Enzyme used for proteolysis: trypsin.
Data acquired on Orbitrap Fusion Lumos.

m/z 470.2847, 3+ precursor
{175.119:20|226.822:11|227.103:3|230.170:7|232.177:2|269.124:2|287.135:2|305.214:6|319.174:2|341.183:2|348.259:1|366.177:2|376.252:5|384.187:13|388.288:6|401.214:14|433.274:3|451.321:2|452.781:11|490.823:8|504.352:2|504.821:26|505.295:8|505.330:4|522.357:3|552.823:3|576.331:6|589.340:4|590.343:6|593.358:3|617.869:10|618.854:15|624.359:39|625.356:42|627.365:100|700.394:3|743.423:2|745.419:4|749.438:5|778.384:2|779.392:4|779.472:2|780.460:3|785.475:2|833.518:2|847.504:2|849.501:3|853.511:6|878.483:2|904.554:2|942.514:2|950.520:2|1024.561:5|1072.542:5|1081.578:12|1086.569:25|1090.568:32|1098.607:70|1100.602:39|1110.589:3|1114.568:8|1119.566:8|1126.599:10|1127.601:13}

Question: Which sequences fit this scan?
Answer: [TMTpro]-AEAK[TMTpro]PER [very likely, 95%]

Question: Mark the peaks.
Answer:
y1	175.12
y2-NH3	287.14
tag ion	305.21
a1	348.26
b1	376.25
y3-NH3	384.19
y3	401.21
y5 2+	452.78
b4 2+	504.82
b2	505.30
b3	576.33
b6 2+	617.87
y4	833.52
y5	904.55

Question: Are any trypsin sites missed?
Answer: There are none.

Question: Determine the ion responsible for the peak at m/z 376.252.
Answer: m/z 376.252 is due to b1, that is, the first residue (A), charge 1+.

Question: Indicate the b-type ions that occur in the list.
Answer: b1, b2, b3, b4 and b6.

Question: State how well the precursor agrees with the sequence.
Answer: The error is -0.6 ppm relative to the theoretical m/z of 470.2850.